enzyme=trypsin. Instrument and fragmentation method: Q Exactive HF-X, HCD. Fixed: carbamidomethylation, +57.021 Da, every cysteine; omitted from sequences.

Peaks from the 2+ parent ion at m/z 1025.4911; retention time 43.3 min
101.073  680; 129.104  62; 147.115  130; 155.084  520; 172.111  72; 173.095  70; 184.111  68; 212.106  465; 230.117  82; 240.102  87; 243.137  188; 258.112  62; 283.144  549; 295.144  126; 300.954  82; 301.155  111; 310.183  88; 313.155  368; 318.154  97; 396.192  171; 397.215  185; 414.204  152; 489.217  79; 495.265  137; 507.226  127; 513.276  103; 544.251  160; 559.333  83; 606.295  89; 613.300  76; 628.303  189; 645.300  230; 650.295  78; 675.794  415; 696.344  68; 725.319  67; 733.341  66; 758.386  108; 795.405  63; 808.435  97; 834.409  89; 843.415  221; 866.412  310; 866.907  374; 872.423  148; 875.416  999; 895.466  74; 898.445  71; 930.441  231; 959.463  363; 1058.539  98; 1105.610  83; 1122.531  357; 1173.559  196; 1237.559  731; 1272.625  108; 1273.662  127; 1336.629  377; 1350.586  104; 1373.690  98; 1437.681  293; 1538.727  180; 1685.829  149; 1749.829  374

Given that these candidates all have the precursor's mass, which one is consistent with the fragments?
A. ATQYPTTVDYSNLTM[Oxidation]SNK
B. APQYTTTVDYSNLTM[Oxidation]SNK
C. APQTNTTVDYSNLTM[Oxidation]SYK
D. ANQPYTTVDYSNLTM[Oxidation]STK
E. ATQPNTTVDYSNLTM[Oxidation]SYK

Answer: E

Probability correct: 99%
Fragment matches: 101.07 [immonium Q], 129.10 [y1-H2O], 147.12 [y1], 155.08 [b2-H2O], 173.10 [b2], 184.11 [internal PN-CO], 212.11 [internal PN], 230.12 [internal TQ], 283.14 [b3-H2O], 295.14 [internal PNT-H2O], 301.16 [b3], 310.18 [y2], 313.16 [internal PNT], 397.22 [y3], 414.20 [internal PNTT], 513.28 [internal PNTTV], 544.25 [y4], 613.30 [b6], 628.30 [internal PNTTVD], 645.30 [y5], 696.34 [b7-H2O], 758.39 [y6], 795.41 [b8-H2O], 808.44 [y7-CH4SO], 843.42 [y15-CH4SO²⁺], 866.41 [y15-H2O²⁺], 866.91 [y15-NH3²⁺], 872.42 [y7], 875.42 [y15²⁺], 895.47 [y8-CH4SO], 930.44 [y16-H2O²⁺], 959.46 [y8], 1122.53 [y9], 1173.56 [y10-CH4SO], 1237.56 [y10], 1272.63 [y11-CH4SO], 1336.63 [y11], 1437.68 [y12], 1538.73 [y13], 1685.83 [y15-CH4SO], 1749.83 [y15]